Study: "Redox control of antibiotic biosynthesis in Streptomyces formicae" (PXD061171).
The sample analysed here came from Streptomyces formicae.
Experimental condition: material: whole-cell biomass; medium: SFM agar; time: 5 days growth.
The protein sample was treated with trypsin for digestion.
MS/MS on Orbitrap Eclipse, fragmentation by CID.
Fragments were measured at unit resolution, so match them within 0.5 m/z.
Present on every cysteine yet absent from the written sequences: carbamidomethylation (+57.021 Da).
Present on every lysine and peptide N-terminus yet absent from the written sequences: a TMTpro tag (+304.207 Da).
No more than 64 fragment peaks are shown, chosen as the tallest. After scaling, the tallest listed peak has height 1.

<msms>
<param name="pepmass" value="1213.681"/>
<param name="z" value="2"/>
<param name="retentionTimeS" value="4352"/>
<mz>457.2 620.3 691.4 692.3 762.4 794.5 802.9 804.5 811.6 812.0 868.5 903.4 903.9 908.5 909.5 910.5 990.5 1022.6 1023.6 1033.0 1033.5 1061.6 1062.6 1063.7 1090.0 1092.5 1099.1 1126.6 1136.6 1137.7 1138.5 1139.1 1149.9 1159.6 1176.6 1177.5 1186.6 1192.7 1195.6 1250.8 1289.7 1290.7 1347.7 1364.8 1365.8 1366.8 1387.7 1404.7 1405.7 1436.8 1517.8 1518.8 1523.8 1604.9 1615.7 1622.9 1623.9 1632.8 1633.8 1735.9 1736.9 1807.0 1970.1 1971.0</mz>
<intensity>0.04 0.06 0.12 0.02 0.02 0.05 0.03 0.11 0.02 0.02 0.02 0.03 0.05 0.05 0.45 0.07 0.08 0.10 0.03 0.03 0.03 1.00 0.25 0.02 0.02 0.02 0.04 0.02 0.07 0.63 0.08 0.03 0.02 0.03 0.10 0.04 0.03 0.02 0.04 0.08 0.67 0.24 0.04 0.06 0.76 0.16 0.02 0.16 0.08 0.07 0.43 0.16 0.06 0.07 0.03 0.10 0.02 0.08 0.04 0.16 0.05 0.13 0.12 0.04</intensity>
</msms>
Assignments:
- 457.2: y4
- 620.3: y5
- 691.4: y6
- 692.3: y6 M+1
- 762.4: b9²⁺
- 794.5: b2
- 804.5: y7
- 903.4: y8
- 909.5: b3
- 910.5: b3 M+1
- 990.5: y9
- 1022.6: b4
- 1023.6: b4 M+1
- 1033.0: y16²⁺
- 1061.6: y10
- 1062.6: y10 M+1
- 1126.6: b16²⁺
- 1137.7: b5
- 1138.5: b5 M+1
- 1159.6: y11-NH3
- 1176.6: y11
- 1177.5: y11 M+1
- 1250.8: b6
- 1289.7: y12
- 1290.7: y12 M+1
- 1347.7: b7-H2O
- 1365.8: b7
- 1366.8: b7 M+1
- 1387.7: y13-NH3
- 1404.7: y13
- 1405.7: y13 M+1
- 1436.8: b8
- 1517.8: y14
- 1518.8: y14 M+1
- 1523.8: b9
- 1604.9: b10-H2O
- 1615.7: y15-NH3
- 1622.9: b10
- 1623.9: b10 M+1
- 1632.8: y15
- 1633.8: y15 M+1
- 1735.9: b11
- 1736.9: b11 M+1
- 1807.0: b12
- 1970.1: b13
- 1971.0: b13 M+1
Top candidate: GKDIDLDASVIAYGPQR [very strong]
Elemental formula: C95[13C]14H178N24[15N]4O33; Calculated monoisotopic mass: 2425.3462 Da; Bond coverage: 14 of 16; Stretches of unproven order: G14-Q16